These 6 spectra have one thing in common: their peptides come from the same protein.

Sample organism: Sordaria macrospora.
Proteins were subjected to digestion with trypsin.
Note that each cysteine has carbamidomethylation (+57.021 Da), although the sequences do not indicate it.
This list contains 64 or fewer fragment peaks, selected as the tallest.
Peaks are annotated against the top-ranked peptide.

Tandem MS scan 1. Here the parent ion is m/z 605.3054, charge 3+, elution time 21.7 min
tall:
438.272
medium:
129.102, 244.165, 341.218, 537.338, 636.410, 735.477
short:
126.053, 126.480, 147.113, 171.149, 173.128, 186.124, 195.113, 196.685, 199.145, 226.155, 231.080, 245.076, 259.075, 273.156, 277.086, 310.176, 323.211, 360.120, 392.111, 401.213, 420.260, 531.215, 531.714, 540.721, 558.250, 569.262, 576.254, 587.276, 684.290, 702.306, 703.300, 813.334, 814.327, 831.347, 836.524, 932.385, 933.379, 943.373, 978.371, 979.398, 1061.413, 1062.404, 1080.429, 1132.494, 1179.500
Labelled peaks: y1 +K = 147.113, y2 +P = 244.165, y3 +P = 341.218, y4 +P = 438.272, y5 +V = 537.338, y6 +V = 636.410, y7 +V = 735.477, y8 +T = 836.524, b3 +SGK = 273.156, b4 +Q = 401.213, b6 +GE = 587.276, b7 +D = 702.306, b8 +E = 831.347, y1-H2O = 129.102, y2-H2O = 226.155, y4-H2O = 420.260, b6-H2O = 569.262, b7-H2O = 684.290, b8-H2O = 813.334, b8-NH3 = 814.327, b10-H2O = 1061.413, b10-NH3 = 1062.404, b10-H2O++ = 531.215, internal VV-CO = 171.149, internal GK = 186.124, internal PP = 195.113, internal VV = 199.145, internal ED = 245.076, internal EM(ox)-H2O = 259.075, internal EM(ox) = 277.086, internal DEM(ox) = 392.111
Best hit: SGKQGEDEM(ox)TVVVPPPK 99%

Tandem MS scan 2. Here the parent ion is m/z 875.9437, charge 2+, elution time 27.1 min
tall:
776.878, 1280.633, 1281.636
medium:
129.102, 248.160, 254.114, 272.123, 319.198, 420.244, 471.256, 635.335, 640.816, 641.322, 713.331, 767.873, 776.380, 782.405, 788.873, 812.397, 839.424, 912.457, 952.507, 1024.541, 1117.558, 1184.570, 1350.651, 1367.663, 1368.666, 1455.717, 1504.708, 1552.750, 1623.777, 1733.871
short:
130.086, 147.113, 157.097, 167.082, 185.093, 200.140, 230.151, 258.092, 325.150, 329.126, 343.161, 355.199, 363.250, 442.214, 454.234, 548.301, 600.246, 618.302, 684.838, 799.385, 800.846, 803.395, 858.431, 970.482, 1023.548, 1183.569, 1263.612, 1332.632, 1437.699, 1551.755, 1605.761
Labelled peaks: y1 +K = 147.113, y2 +T = 248.160, y3 +A = 319.198, y4 +T = 420.244, y5 +Q = 548.301, y6 +S = 635.335, y7 +F = 782.405, y8 +G = 839.424, y9 +L = 952.507, y10 +A = 1023.548, y11 +C = 1183.569, y12 +P = 1280.633, y12++ = 640.816, y13 +S = 1367.663, y15 +PS = 1551.755, y15++ = 776.380, b2 +KA = 200.140, b5 +PSS = 471.256, b8 +PCA = 799.385, b9 +L = 912.457, y1-H2O = 129.102, y1-NH3 = 130.086, y2-H2O = 230.151, y6-NH3 = 618.302, y12-NH3 = 1263.612, y13-NH3 = 1350.651, y15-NH3++ = 767.873, y16-NH3 = 1605.761, b5-NH3 = 454.234, internal PSS-H2O = 254.114, internal PSS = 272.123, internal PCA = 329.126, internal APSS = 343.161, internal PCAL = 442.214, internal PSSPCA = 600.246, y12 isotope = 1281.636, y13 isotope = 1368.666
Best hit: KAPSSPCALGFSQTATK 99%

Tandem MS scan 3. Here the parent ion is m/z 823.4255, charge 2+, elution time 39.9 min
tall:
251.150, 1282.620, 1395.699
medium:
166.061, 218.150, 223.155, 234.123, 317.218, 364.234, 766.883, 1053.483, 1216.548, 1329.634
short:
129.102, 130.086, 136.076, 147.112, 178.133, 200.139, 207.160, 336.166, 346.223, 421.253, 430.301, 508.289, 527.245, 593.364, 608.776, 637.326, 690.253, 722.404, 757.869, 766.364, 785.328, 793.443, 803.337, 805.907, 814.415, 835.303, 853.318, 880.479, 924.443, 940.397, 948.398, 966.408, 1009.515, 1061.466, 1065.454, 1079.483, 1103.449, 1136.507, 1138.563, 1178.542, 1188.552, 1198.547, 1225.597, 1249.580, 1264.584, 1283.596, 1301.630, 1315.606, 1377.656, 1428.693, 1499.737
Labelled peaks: y1 +K = 147.112, y2 +A = 218.150, y3 +V = 317.218, y4 +I = 430.301, y5 +Y = 593.364, y6 +E = 722.404, y7 +A = 793.443, y8 +S = 880.479, y9 +E = 1009.515, y10 +E = 1138.563, y11 +S = 1225.597, y12 +G = 1282.620, y13 +L = 1395.699, y14++ +H = 766.883, b2 +LH = 251.150, b3 +L = 364.234, b4 +G = 421.253, b5 +S = 508.289, b6 +E = 637.326, b7 +E = 766.364, b9 +SA = 924.443, b10 +E = 1053.483, b10++ = 527.245, b11 +Y = 1216.548, b11++ = 608.776, b12 +I = 1329.634, b13 +V = 1428.693, b14 +A = 1499.737, y1-H2O = 129.102, y1-NH3 = 130.086, y2-H2O = 200.139, y14-H2O++ = 757.869, b3-H2O = 346.223, b11-H2O = 1198.547, a2 = 223.155, a11 = 1188.552, a12 = 1301.630, precursor-H2O++ = 814.415, Imm-Y = 136.076
Best hit: LHLGSEESAEYIVAK 99%

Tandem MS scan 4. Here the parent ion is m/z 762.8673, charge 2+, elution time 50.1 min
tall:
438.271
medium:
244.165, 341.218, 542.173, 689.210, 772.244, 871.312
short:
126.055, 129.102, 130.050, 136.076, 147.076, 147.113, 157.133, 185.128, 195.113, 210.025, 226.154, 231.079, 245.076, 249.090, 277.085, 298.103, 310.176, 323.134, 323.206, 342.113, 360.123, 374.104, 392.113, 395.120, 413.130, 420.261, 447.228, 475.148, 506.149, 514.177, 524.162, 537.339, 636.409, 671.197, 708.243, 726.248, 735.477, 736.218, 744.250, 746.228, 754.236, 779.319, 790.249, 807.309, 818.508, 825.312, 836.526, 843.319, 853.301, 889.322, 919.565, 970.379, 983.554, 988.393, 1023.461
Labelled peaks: y1 +K = 147.113, y2 +P = 244.165, y3 +P = 341.218, y4 +P = 438.271, y5 +V = 537.339, y6 +V = 636.409, y7 +V = 735.477, y8 +T = 836.526, y9 +M(ox) = 983.554, b3 +(pyro)-QGE = 298.103, b4 +D = 413.130, b5 +E = 542.173, b6 +M(ox) = 689.210, b7 +T = 790.249, b8 +V = 889.322, b9 +V = 988.393, y1-H2O = 129.102, y2-H2O = 226.154, y3-H2O = 323.206, y4-H2O = 420.261, y8-H2O = 818.508, y9-CH4SO = 919.565, b4-H2O = 395.120, b5-H2O = 524.162, b6-H2O = 671.197, b7-H2O = 772.244, b8-H2O = 871.312, b9-H2O = 970.379, b10-CH4SO = 1023.461, a5 = 514.177, internal PP = 195.113, internal M(ox)T-H2O = 231.079, internal ED = 245.076, internal M(ox)T = 249.090, internal EM(ox) = 277.085, internal DEM(ox)-H2O = 374.104, internal DEM(ox) = 392.113, internal M(ox)TVV = 447.228
Best hit: (pyro)-QGEDEM(ox)TVVVPPPK 99%

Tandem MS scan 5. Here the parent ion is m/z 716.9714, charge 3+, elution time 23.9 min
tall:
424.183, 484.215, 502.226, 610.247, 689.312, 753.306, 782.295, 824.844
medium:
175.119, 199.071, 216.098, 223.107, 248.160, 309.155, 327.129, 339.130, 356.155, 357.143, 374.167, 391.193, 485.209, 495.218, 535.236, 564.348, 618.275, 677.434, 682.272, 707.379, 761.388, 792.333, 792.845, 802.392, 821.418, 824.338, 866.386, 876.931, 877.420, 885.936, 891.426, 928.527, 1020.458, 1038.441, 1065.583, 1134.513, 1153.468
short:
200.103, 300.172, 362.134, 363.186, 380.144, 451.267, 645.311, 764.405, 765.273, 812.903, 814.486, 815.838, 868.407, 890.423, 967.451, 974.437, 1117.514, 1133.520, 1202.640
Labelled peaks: y2 +TK = 248.160, y3 +D = 363.186, y5 +GD = 535.236, y6 +M(ox) = 682.272, y7 +A = 753.306, y8 +I = 866.386, y10 +GD = 1038.441, y11 +D = 1153.468, y16++ = 824.338, b2 +QS = 216.098, b4 +SA = 374.167, b5 +Q = 502.226, y6-CH4SO = 618.275, y7-CH4SO = 689.312, y8-CH4SO = 802.392, y10-CH4SO = 974.437, y16-NH3++ = 815.838, b2-NH3 = 199.071, b4-H2O = 356.155, b4-NH3 = 357.143, b5-H2O = 484.215, internal PPN = 309.155, internal PND = 327.129, internal PPND = 424.183, internal PPNDA = 495.218, internal PPNDAD = 610.247
Best hit: QSSAQPPNDADGDIAM(ox)GDDTK 99%

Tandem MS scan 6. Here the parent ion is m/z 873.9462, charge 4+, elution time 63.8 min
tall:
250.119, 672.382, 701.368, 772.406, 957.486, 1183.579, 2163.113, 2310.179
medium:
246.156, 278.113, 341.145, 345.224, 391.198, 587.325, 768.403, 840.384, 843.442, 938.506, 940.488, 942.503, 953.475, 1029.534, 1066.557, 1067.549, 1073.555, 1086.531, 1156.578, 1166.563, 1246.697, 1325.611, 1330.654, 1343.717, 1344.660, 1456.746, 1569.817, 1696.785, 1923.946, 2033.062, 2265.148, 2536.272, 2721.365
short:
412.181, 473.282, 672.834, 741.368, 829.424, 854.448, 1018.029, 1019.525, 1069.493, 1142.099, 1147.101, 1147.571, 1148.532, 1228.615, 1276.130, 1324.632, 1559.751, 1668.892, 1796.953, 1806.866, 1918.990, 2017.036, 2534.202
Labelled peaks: y2 +AR = 246.156, y3 +V = 345.224, y4 +Q = 473.282, y5 +N = 587.325, y6 +N = 701.368, y7 +A = 772.406, y8 +A = 843.442, y9 +N = 957.486, y10 +E = 1086.531, y11 +P = 1183.579, y12 +F = 1330.654, y14 +TQ = 1559.751, y17 +VQH = 1923.946, y20 +DLL = 2265.148, y23++ +SQA = 1276.130, b2 +NY = 278.113, b3 +L = 391.198, b7 = 829.424, b8 +I = 942.503, b9 +S = 1029.534, b11 +QA = 1228.615, b13 +DL = 1456.746, b14 +L = 1569.817, b15 +V = 1668.892, b16 +Q = 1796.953, b18++ +HT = 1018.029, b19 +Q = 2163.113, b20 +F = 2310.179, b22 +PE = 2536.272, b24 +NA = 2721.365, y10-NH3 = 1069.493, y11-NH3 = 1166.563, y16-H2O = 1806.866, y17-H2O++ = 953.475, y19-H2O++ = 1066.557, b18-H2O = 2017.036, b19-NH3++ = 1073.555, a2 = 250.119, internal PEN = 341.145, internal PENA = 412.181
Best hit: NYLLTSHISQADLLVQHTQFPENAANNQVAR 99%

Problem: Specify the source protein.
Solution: PCI domain-containing protein (SMACR_03664, A0A8S9A1V5).

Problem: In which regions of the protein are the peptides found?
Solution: SGKQGEDEMTVVVPPPK (9-25), QGEDEMTVVVPPPK (12-25), QSSAQPPNDADGDIAMGDDTK (28-48), NYLLTSHISQADLLVQHTQFPENAANNQVAR (271-301), KAPSSPCALGFSQTATK (329-345), LHLGSEESAEYIVAK (441-455).

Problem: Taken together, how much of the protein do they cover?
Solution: Covered residues: 101/554 (18%).